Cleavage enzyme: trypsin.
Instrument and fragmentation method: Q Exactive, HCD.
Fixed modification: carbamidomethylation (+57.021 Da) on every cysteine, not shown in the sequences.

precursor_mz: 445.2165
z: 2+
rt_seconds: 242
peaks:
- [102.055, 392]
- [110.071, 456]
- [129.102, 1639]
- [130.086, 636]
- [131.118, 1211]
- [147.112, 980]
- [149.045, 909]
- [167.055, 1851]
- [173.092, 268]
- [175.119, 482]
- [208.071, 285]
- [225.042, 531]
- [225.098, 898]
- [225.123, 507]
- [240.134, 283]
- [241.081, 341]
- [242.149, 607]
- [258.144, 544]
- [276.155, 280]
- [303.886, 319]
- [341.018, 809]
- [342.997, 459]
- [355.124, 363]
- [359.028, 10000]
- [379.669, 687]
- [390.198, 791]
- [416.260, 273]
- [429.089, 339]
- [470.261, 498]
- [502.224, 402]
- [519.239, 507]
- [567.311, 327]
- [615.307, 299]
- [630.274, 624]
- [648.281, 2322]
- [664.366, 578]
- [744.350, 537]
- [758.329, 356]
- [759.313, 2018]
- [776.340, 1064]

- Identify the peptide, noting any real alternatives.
    LQEENEK | 99%

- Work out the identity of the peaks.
  648.281 -> y_5, 759.313 -> y_6-NH3, 129.102 -> y_1-H2O, 776.340 -> y_6, 147.112 -> y_1, 390.198 -> y_3, 379.669 -> y_6-H2O^2+, 130.086 -> y_1-NH3, 630.274 -> y_5-H2O, 242.149 -> b_2, 258.144 -> y_2-H2O, 519.239 -> y_4, 225.123 -> b_2-NH3, 102.055 -> E immonium, 758.329 -> y_6-H2O, 276.155 -> y_2

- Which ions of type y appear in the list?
  y1, y2, y3, y4, y5 and y6.